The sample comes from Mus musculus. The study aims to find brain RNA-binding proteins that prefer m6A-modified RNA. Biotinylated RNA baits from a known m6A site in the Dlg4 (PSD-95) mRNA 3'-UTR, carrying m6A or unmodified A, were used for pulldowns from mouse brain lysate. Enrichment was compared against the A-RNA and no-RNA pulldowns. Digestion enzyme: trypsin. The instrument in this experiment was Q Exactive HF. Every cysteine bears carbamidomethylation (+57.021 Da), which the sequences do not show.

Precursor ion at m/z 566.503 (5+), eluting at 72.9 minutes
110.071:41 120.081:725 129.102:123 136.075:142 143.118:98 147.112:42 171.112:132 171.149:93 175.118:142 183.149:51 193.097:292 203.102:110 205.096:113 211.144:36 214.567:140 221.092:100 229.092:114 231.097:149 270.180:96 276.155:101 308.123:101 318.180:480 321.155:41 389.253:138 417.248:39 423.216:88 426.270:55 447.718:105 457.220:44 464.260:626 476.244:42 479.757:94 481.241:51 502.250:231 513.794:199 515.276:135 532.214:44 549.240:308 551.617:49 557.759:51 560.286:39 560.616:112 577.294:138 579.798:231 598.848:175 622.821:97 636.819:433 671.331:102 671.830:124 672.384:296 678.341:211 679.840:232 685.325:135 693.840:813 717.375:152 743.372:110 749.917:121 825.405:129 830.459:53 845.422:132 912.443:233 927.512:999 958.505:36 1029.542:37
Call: TELHLNHLAENNVFGIVPLSKPEEK 0.99
PTMs: none
Matched intensity: 69%
Backbone bonds with an ion: 18 of 24
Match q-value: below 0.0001
Protein: Unconventional myosin-XVIIIa (Myo18a, Q9JMH9)
Measured neutral mass: 2827.479 Da
Order not fixed by the main ion series: T1-E2, L3-H4, L5-H7, G15-I16, S20-K21
Fragment ions:
- y1, 147.112
- y2, 276.155
- y3(2+), 203.102
- y4, 502.250
- y6, 717.375
- y7, 830.459
- y8, 927.512
- y8(2+), 464.260
- y9(2+), 513.794
- y11(2+), 598.848
- y12(2+), 672.384
- b2, 231.097
- b4, 481.241
- b7, 845.422
- b7(2+), 423.216
- b8, 958.505
- b8(2+), 479.757
- b9, 1029.542
- b9(2+), 515.276
- b10(2+), 579.798
- b11(2+), 636.819
- b12(2+), 693.840
- b13(2+), 743.372
- y1-H2O, 129.102
- b12-NH3(2+), 685.325
- internal GI-CO, 143.118
- internal GI, 171.112
- internal PL-CO, 183.149
- internal FG, 205.096
- internal PL, 211.144
- internal NN, 229.092
- internal GIV, 270.180
- internal FGI, 318.180
- internal VFGI, 417.248
- internal PLSK, 426.270
- imm. H, 110.071
- imm. F, 120.081